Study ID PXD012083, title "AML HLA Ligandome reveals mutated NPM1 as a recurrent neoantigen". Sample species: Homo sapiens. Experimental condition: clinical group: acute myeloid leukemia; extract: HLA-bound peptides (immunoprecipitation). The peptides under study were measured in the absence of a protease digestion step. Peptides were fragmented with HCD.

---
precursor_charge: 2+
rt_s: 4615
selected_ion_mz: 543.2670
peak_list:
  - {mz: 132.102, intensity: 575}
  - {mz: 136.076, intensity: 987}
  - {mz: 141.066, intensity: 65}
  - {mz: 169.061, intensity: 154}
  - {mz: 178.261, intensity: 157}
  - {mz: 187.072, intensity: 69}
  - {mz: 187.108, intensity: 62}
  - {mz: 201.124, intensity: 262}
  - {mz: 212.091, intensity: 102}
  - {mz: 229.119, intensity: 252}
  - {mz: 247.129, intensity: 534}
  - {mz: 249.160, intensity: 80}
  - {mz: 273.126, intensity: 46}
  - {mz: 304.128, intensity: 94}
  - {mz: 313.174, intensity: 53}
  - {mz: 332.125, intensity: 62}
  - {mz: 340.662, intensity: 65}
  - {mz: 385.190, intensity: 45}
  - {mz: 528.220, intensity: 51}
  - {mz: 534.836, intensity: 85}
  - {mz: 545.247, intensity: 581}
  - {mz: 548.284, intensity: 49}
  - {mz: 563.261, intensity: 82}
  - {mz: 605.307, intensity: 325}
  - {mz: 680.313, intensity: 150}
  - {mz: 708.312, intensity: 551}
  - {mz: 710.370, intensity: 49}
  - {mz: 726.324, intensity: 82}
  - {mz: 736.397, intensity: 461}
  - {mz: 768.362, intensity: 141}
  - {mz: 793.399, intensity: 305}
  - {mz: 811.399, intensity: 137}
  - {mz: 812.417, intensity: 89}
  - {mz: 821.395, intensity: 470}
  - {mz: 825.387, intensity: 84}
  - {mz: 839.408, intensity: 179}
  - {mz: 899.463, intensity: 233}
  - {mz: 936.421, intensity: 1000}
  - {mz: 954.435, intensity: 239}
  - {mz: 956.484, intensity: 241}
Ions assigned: 132.10 -> y1, 247.13 -> y2, 736.40 -> y6, 899.46 -> y7, 956.48 -> y8, 187.07 -> b2, 563.26 -> b5, 726.32 -> b6, 839.41 -> b7, 954.44 -> b8, 229.12 -> y2-H2O, 169.06 -> b2-H2O, 332.13 -> b3-H2O, 545.25 -> b5-H2O, 273.13 -> b5-H2O++, 708.31 -> b6-H2O, 821.40 -> b7-H2O, 936.42 -> b8-H2O, 548.28 -> internal-RYLD, 136.08 -> Imm-Y
Assignment: EGYGRYLDL 99%
Formula: C49H72N12O16
Calculated mass: 1084.5189 Da
Precursor error: +0.5 ppm
Share of listed intensity explained: 74%
Bond coverage: 7 of 8
Source protein: Splicing factor 3A subunit 3 (SF3A3, Q12874)
Taxon: Homo sapiens
Measured neutral mass: 1084.519 Da
Residues the ladder does not order: G4-R5